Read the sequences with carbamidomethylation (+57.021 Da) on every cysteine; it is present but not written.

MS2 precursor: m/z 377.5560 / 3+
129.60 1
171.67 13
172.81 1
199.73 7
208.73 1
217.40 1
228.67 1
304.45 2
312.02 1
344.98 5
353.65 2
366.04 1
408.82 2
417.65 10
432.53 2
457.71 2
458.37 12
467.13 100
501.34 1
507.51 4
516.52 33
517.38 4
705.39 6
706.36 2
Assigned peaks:
353.65: y6²⁺
417.65: y7²⁺
467.13: y8²⁺
507.51: y9-H2O²⁺
516.52: y9²⁺
705.39: y6
706.36: y6 isotope
Possible peptides:
  VVVKGTDKER | 99%
Precursor error: +0.6 ppm
Share of listed intensity explained: 72%
Cleavages seen: 4 of 9
Precursor neutral mass: 1129.646 Da

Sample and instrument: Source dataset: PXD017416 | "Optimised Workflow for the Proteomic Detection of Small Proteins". Taxon: Bacillus subtilis subsp. subtilis str. 168. Experimental condition: strain: 168 trp+; material: cells (intracellular proteins); extract: Arg-C digest; method: LTQ Orbitrap Elite, CID. Dissociation method: CID. Fragment m/z values are accurate only to about 0.5.